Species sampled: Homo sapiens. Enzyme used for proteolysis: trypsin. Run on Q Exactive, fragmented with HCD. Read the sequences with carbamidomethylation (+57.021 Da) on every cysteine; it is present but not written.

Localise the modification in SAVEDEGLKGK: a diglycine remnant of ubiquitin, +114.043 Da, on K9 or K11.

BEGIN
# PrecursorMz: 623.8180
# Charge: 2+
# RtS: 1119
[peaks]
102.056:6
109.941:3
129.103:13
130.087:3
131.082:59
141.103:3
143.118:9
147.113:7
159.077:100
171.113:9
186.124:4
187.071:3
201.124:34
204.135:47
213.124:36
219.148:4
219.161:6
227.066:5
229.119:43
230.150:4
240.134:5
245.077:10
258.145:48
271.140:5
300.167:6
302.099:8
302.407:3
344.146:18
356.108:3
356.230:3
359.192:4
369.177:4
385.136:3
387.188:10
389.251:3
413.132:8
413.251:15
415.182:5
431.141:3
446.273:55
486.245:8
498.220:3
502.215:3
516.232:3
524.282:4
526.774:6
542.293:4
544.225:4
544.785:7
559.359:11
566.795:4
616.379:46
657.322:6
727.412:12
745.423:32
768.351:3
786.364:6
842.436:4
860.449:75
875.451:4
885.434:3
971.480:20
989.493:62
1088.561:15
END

The peptide is SAVEDEGLK[GG]GK; the site is K9. With the modification on K9 there is a fit to y1 at 147.113 and y2 at 204.135; with it on K11 there is not.

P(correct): 0.99
What each peak is: b2 at 159.077 | y7 at 860.449 | y8 at 989.493 | a2 at 131.082 | y3 at 446.273 | b3 at 258.145 | y2 at 204.135 | y5 at 616.379 | internal-VE at 229.119 | internal-VE-28 at 201.124 | y6 at 745.423 | y8-18 at 971.480 | internal-VED at 344.146 | y9 at 1088.561 | internal-GLK[GG] at 413.251 | y1-18 at 129.103 | y6-18 at 727.412 | y4 at 559.359 | b4 at 387.188 | internal-ED at 245.077 | internal-AV-28 at 143.118 | internal-AV at 171.113 | y8-18^2+ at 486.245 | internal-DEG at 302.099 | y1 at 147.113 | y9^2+ at 544.785 | E immonium at 102.056 | internal-K[GG]G at 300.167 | internal-AVED at 415.182 | b3-18 at 240.134 | internal-ED-18 at 227.066 | y2-18 at 186.124 | y7-18 at 842.436 | internal-EGLK[GG] at 542.293 | b4-18 at 369.177 | a4 at 359.192 | a3 at 230.150 | b5 at 502.215 | internal-EG at 187.071 | internal-LK[GG] at 356.230 | y1-17 at 130.087 | internal-EDEG at 431.141